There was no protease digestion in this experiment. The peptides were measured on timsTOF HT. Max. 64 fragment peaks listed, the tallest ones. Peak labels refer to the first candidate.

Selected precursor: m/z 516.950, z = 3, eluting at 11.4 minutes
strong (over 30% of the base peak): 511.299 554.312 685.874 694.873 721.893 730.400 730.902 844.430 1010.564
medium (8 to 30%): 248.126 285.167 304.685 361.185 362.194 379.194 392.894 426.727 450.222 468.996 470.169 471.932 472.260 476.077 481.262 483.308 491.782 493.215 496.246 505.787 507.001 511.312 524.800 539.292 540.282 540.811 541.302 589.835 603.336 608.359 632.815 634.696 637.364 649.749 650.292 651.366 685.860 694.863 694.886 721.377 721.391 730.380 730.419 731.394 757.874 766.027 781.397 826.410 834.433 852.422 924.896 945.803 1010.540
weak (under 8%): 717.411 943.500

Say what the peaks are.
248.126: y3 +SAA
539.292: y6 +PPP
844.430: y9 +PAH
511.299: b5
608.359: b6 +P
304.685: b6 2+
1010.564: b10
505.787: b10 2+
554.312: b11 2+ +P
651.366: b13 2+ +PP
694.873: b14 2+ +S
730.400: b15 2+ +A
826.410: y9-H2O
685.874: b14-H2O 2+
721.391: b15-H2O 2+
721.893: b15-NH3 2+
483.308: a5
730.902: b15 2+ isotope

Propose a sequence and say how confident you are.
1. VSRPAPPPAHPPPSAA (secure)

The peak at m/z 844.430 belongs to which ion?
At m/z 844.430 the ion is y9, which denotes the last 9 residues (PAHPPPSAA), charge 1+.